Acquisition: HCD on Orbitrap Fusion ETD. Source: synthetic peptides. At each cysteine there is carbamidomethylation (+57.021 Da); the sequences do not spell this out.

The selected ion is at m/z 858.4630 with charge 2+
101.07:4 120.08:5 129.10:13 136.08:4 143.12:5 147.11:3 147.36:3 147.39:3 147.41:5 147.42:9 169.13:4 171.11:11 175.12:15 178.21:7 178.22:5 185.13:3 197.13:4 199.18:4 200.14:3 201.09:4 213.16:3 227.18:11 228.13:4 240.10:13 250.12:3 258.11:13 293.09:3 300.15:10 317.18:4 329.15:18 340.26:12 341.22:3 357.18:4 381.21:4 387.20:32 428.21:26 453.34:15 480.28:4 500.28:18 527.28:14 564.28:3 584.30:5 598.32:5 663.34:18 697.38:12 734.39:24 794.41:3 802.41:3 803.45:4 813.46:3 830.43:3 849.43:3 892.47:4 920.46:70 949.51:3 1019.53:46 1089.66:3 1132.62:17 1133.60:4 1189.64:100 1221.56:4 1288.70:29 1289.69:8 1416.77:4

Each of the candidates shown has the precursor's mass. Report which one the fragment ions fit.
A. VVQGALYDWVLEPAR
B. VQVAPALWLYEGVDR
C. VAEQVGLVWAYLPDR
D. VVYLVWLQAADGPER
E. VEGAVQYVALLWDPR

C. Matched b and y ion counts: 1 for A, 2 for B, 17 for C, 1 for D and 5 for E.

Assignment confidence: firm
Matched peaks: 175.12 y1 | 387.20 y3 | 500.28 y4 | 663.34 y5 | 734.39 y6 | 920.46 y7 | 1019.53 y8 | 1132.62 y9 | 1189.64 y10 | 1288.70 y11 | 1416.77 y12 | 171.11 b2 | 300.15 b3 | 428.21 b4 | 527.28 b5 | 584.30 b6 | 697.38 b7 | 143.12 a2 | 200.14 int. QV-CO | 201.09 int. AE | 213.16 int. LV | 228.13 int. QV | 240.10 int. EQ-H2O | 258.11 int. EQ | 329.15 int. AEQ | 357.18 int. EQV | 101.07 imm. Q | 136.08 imm. Y | 1289.69 y11 isotope